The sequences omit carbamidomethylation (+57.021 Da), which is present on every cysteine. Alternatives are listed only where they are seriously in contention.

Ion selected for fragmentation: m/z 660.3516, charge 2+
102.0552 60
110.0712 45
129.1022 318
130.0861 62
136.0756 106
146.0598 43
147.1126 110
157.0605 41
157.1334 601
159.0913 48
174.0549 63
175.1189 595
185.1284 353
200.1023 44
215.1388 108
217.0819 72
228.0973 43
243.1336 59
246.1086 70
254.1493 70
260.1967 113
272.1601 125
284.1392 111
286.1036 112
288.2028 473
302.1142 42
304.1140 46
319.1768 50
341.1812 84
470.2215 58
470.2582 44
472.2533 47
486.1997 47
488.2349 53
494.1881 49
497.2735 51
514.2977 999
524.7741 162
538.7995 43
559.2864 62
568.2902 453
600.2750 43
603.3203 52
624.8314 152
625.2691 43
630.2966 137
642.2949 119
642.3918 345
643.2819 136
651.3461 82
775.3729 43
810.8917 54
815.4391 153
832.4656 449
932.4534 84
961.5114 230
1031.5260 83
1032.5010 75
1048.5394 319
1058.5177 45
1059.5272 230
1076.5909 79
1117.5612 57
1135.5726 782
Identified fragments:
102.0552: Imm-E
157.1334: a2
159.0913: Imm-W
175.1189: y1
185.1284: b2
215.1388: int EI-28
217.0819: int SE
243.1336: int EI
254.1493: b3-18
272.1601: b3
286.1036: int SSE-18
288.2028: y2
304.1140: int SSE
319.1768: int W[+3.9949]K
341.1812: b4-18
470.2215: b5-18
472.2533: y7-18(2+)
488.2349: b5
494.1881: int SSEW[+3.9949]
497.2735: y4-17
514.2977: y4
524.7741: y8(2+)
559.2864: y9-18(2+)
568.2902: y9(2+)
624.8314: y10(2+)
642.3918: y5
651.3461: p-18(2+)
815.4391: y6-17
832.4656: y6
961.5114: y7
1032.5010: b9
1048.5394: y8
1117.5612: y9-18
1135.5726: y9
What it could be:
  ALSSEW[+3.9949]KPEIR (90%)
Mass error: +0.4 ppm; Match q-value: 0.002; Source protein: Neural cell adhesion molecule 1 (NCAM1, P13591); Location: 651-661; Measured neutral mass: 1318.689 Da; Order taken from the database: P8-E9

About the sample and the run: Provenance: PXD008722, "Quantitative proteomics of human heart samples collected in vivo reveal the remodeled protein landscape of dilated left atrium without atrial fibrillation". Biological source: Homo sapiens. Experimental condition: material: right atrium biopsy; clinical group: mitral valve regurgitation; fraction: 1. Proteins were digested with trypsin. Acquisition details: instrument Q Exactive, fragmentation HCD.